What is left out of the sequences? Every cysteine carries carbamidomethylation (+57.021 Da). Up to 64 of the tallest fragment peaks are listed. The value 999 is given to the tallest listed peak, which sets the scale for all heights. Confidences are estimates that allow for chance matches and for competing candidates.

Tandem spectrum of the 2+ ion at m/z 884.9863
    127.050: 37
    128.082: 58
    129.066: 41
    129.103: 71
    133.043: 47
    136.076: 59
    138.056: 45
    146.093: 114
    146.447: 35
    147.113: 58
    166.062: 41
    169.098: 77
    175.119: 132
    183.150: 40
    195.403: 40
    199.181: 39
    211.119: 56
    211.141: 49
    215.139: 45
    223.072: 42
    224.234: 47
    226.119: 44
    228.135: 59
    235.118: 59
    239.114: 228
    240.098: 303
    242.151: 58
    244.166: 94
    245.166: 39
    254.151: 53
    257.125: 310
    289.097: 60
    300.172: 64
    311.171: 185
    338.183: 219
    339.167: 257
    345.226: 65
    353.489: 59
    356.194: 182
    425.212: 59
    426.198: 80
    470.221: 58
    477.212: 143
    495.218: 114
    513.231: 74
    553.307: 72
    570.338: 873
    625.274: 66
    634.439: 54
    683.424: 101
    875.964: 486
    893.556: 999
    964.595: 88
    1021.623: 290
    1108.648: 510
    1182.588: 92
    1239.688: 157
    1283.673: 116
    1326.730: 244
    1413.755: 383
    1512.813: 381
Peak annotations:
y1	175.12
y3	345.23
y5	570.34
y6	683.42
y8	893.56
y9	964.60
y10	1021.62
y11	1108.65
y12	1239.69
y13	1326.73
y14	1413.76
y15	1512.81
b2	257.13
b3	356.19
y5-NH3	553.31
b2-H2O	239.11
b2-NH3	240.10
b3-H2O	338.18
b3-NH3	339.17
b4-H2O	425.21
b4-NH3	426.20
b5-NH3	513.23
b12-NH3	1182.59
precursor-H2O²⁺	875.96
GA internal	129.07
AP internal	169.10
PQ internal	226.12
QV internal	228.14
Peptide call: QQVSSMSGAPLLPQGLR
Match probability: 0.90
Mods: none
Matched intensity: 76%
Backbone bonds with an ion: 12 of 16
Neutral mass: 1767.958 Da

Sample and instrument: Origin (species): Mus musculus. Protease used: trypsin. Fragmentation was carried out by HCD, with Q Exactive as the instrument.